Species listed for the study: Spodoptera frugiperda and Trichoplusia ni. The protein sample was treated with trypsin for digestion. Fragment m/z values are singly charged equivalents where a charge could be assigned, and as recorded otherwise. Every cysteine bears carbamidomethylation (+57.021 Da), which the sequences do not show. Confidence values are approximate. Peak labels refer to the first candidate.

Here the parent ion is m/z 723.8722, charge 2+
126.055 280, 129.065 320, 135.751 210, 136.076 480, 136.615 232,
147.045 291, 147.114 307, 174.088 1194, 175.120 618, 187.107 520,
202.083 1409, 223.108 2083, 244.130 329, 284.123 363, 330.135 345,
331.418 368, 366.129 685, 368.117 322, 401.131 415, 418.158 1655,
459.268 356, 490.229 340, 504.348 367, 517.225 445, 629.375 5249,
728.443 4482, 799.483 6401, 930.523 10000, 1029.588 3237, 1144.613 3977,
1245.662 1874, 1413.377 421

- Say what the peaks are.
  * 175.12 = y1 +R
* 459.27 = y4 +NAV
* 629.38 = y6 +GL
* 728.44 = y7 +V
* 799.48 = y8 +A
* 930.52 = y9 +M
* 1029.59 = y10 +V
* 1144.61 = y11 +D
* 1245.66 = y12 +T
* 202.08 = b2 +NS
* 418.16 = b4 +TD
* 517.23 = b5 +V
* 401.13 = b4-NH3
* 174.09 = a2

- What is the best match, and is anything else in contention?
  NSTDVMAVGLNAVR (confidence 99%)

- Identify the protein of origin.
  Protein SDA1 (LOC118264522, A0A9R0EGZ4, Spodoptera frugiperda), residues 385 to 398 (shared; other genes: 2).